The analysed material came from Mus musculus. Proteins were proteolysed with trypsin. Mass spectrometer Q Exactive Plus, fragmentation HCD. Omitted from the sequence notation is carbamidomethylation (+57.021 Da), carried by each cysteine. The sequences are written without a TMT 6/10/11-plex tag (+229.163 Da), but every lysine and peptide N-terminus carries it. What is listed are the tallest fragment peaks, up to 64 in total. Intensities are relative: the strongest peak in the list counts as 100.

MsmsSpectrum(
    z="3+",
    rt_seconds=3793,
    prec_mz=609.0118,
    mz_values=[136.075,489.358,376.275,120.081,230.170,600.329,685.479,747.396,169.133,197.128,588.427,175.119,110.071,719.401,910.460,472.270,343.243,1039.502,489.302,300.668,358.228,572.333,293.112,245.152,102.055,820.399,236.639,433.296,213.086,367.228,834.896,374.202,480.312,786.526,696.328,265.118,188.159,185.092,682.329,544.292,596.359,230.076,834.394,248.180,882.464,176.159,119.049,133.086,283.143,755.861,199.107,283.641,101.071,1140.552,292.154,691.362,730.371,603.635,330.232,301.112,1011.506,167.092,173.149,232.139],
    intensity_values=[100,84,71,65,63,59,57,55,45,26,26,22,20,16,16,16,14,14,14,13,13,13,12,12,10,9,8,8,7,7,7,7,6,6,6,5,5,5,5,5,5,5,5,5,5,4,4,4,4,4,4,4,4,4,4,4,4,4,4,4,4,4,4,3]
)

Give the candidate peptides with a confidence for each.
QNQFYETPVIK
Estimated confidence: very strong
Runners-up: none in contention

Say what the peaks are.
376.28 is y(1), 489.36 is y(2), 588.43 is y(3), 685.48 is y(4), 343.24 is y(4)^2, 786.53 is y(5), 358.23 is b(1), 472.27 is b(2), 600.33 is b(3), 747.40 is b(4), 910.46 is b(5), 1039.50 is b(6), 1140.55 is b(7), 730.37 is b(4)-17, 330.23 is a(1), 572.33 is a(3), 719.40 is a(4), 882.46 is a(5), 1011.51 is a(6), 169.13 is int. PV-28, 197.13 is int. PV, 199.11 is int. TP, 265.12 is int. YE-28, 293.11 is int. YE, 101.07 is imm(Q), 102.06 is imm(E), 120.08 is imm(F), 136.08 is imm(Y), 230.17 is whole tag